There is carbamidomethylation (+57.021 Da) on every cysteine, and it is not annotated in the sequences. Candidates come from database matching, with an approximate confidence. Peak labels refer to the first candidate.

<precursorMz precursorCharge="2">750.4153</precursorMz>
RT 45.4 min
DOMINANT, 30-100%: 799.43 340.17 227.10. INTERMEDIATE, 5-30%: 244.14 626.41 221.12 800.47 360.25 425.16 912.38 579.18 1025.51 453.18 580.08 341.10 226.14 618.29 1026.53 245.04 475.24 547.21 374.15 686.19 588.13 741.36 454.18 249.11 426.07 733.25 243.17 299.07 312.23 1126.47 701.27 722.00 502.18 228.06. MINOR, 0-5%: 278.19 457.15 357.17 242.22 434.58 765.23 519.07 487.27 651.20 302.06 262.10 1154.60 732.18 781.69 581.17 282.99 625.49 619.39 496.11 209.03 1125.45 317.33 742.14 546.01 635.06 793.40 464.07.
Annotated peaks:
221.12 → a2
249.11 → b2
360.25 → y3
588.13 → b5
626.41 → y11²⁺
701.27 → b6
799.43 → y7
800.47 → y7+i
912.38 → y8
1025.51 → y9 or b9
1154.60 → y10
Candidate sequences: {"TFPELIPLNDGKR": "99%"}
Modified residues: none
Monoisotopic mass: 1498.8144 Da
Error: +1.1 ppm
Source protein: Polyketide synthase PksR (pksR, O31784)
Residues: 2220-2232
Species: Bacillus subtilis
Neutral mass: 1498.816 Da

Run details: The sample was taken from Bacillus subtilis subsp. subtilis NCIB 3610 = ATCC 6051 = DSM 10. Sample details: strain: NCIB 3610; material: pellicle biofilm cells; time: 28 h. Protease used: trypsin. Ions fragmented via HCD. MS2 resolution: low (0.5 m/z tolerance).